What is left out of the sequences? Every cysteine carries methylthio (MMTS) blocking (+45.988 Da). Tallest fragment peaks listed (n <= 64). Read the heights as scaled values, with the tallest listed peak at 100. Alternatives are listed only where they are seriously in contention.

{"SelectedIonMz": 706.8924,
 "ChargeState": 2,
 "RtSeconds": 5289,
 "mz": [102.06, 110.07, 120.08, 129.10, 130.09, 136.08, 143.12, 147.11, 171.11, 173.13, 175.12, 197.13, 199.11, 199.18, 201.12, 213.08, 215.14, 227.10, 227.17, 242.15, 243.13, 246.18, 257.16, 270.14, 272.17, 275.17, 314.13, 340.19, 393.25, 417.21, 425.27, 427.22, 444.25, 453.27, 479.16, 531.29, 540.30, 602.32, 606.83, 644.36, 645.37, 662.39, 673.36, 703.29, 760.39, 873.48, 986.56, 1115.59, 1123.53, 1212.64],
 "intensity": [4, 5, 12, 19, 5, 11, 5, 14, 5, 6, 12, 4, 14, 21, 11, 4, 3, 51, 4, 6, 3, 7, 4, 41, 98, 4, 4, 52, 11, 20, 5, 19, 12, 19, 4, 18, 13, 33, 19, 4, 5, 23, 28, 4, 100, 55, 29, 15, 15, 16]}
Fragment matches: 102.06 = imm(E), 171.11 = int TP-CO, 173.13 = a2, 175.12 = y1, 199.11 = int TP, 199.18 = int LI-CO, 201.12 = b2, 215.14 = int EL-CO, 227.10 = int PE, 227.17 = int LI, 243.13 = int EL, 270.14 = int TPA, 314.13 = int SPE, 340.19 = int PEL, 427.22 = b4, 444.25 = y4, 453.27 = int PELI, 531.29 = y5, 540.30 = b5, 602.32 = y6, 606.83 = y12++, 673.36 = y7, 760.39 = y8, 873.48 = y9, 986.56 = y10, 1115.59 = y11, 1212.64 = y12
Candidate sequences:
1. ISPELISAASTPAR: very strong
PTMs: none
Chemical formula: C61H105N17O21
Theoretical neutral mass: 1411.7671 Da
Bond coverage: 10 of 13
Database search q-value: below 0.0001
Source protein: Histone acetyltransferase RTT109 (RTT109, Q07794)
Protein positions: 133-146
Species: Saccharomyces cerevisiae
Observed mass: 1411.770 Da
Residues whose order the peaks leave open: I1-S2, T11-A13

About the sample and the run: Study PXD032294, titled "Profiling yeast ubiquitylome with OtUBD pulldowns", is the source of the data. The sample was sourced from Saccharomyces cerevisiae. Sample conditions: material: whole cell lysate, affinity pulldown eluate; medium: YPD; time: mid-exponential phase. The protease used was trypsin. Note that the instrument was Q Exactive.